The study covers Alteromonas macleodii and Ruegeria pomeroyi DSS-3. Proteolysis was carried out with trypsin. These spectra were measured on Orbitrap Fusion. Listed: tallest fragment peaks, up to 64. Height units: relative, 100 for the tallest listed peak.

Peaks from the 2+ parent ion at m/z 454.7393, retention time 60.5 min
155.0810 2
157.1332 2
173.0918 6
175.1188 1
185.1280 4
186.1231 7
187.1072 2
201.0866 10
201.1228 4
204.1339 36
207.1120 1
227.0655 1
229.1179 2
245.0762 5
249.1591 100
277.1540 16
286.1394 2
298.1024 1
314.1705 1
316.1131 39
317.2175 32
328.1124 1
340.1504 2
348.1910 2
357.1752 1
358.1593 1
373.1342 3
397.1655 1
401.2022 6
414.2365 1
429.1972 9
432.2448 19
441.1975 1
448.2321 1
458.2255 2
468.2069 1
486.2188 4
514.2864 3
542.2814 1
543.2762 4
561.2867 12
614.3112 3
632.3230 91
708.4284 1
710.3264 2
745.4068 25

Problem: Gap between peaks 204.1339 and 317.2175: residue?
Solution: gap=113.0836; residue=leucine or isoleucine (L/I); residue mass=113.0841

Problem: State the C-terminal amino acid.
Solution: K (lysine).

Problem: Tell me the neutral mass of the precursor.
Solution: Take the m/z, subtract 1.00728, multiply what remains by 2, and you get 907.464 Da.

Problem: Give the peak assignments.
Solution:
204.13	y2
317.22	y3
432.24	y4
561.29	y5
632.32	y6
745.41	y7
277.15	b2
348.19	b3
186.12	y2-H2O
187.11	y2-NH3
414.24	y4-H2O
543.28	y5-H2O
614.31	y6-H2O
249.16	a2
157.13	int(LA-CO)
173.09	int(AE-CO)
185.13	int(LA)
201.09	int(AE)
201.12	int(DL-CO)
227.07	int(ED-H2O)
229.12	int(DL)
245.08	int(ED)
286.14	int(DLG)
298.10	int(AED-H2O)
314.17	int(LAE)
316.11	int(AED)
340.15	int(EDL-H2O)
358.16	int(EDL)
429.20	int(LAED)

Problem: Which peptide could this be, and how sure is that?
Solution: YLAEDLGK
Confidence: 0.99

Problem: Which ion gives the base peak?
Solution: m/z 249.1591 is a2: the first 2 residues (YL), charge 1+, minus CO.

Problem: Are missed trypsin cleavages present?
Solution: Missed sites: 0.

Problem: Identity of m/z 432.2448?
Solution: That peak, m/z 432.2448, is y4: the last 4 residues (DLGK), charge 1+.